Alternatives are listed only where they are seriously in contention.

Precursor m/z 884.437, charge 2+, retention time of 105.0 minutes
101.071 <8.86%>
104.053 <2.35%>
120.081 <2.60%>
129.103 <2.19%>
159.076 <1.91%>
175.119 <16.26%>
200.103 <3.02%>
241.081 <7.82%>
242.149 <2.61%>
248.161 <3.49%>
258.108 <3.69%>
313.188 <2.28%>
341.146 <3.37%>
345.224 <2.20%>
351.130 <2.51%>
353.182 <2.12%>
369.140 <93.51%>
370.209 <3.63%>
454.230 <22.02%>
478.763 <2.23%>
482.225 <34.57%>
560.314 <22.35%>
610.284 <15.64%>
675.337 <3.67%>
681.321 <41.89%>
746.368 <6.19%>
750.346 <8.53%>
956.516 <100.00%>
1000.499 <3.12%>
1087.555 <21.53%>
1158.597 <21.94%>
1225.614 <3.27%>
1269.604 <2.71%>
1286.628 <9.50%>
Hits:
1. [-17.0265]-QEQIQAMPLADSQAVR (99%)
Modifications: cyclisation to pyroglutamate on the N-terminus
Cleavages seen: 10 of 15
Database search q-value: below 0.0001
Protein's organism: Homo sapiens
Precursor neutral mass: 1766.859 Da
Assigned peaks:
101.071 <8.86%> Q immonium
104.053 <2.35%> M immonium
120.081 <2.60%> none
129.103 <2.19%> none
159.076 <1.91%> none
175.119 <16.26%> y_1
200.103 <3.02%> QA internal
241.081 <7.82%> b_2
242.149 <2.61%> QI internal
248.161 <3.49%> none
258.108 <3.69%> EQ internal
313.188 <2.28%> IQA internal
341.146 <3.37%> a_3
345.224 <2.20%> y_3
351.130 <2.51%> b_3-H2O
353.182 <2.12%> none
369.140 <93.51%> b_3
370.209 <3.63%> QIQ internal
454.230 <22.02%> a_4
478.763 <2.23%> y_9++
482.225 <34.57%> b_4
560.314 <22.35%> y_5
610.284 <15.64%> b_5
675.337 <3.67%> y_6
681.321 <41.89%> b_6
746.368 <6.19%> none
750.346 <8.53%> none
956.516 <100.00%> y_9
1000.499 <3.12%> none
1087.555 <21.53%> y_10
1158.597 <21.94%> y_11
1225.614 <3.27%> none
1269.604 <2.71%> none
1286.628 <9.50%> none

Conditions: Species: Homo sapiens. Sample details: strain: U2OS; material: cells. Enzyme used for proteolysis: trypsin. Instrument = Q Exactive.